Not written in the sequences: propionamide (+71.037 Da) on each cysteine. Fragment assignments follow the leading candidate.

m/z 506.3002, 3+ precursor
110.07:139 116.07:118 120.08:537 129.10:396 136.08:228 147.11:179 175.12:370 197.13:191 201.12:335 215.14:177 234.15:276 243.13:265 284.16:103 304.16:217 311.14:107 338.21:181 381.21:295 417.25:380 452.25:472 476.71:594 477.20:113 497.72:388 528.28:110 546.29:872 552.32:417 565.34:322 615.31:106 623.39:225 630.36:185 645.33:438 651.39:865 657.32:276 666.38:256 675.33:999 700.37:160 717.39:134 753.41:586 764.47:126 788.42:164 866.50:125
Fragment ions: 651.39 is b5, 753.41 is y7, 120.08 is imm. F, 452.25 is y4, 552.32 is b4, 129.10 is y1-H2O, 417.25 is b7-H2O++, 201.12 is internal-LS, 565.34 is y5, 381.21 is y3, 234.15 is y2, 666.38 is y6, 136.08 is imm. Y, 623.39 is a5, 197.13 is internal-TL-H2O, 147.11 is y1, 215.14 is internal-TL, 764.47 is b6, 866.50 is y8, 311.14 is internal-FY
Ranking:
* KLFYVLSTLAFSK [99%]
Mods: none
Error: +5.7 ppm
Bonds covered: 9 of 12
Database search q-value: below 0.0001
Protein match: Fanconi anemia group D2 protein (FANCD2, Q9BXW9)
Position in protein: 531-543
Organism: Homo sapiens
Neutral mass: 1515.879 Da

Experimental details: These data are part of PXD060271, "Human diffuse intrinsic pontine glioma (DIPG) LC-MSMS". The sample under study is from Homo sapiens. The protein sample was treated with trypsin for digestion. Note that the data were acquired on Q Exactive HF with HCD fragmentation.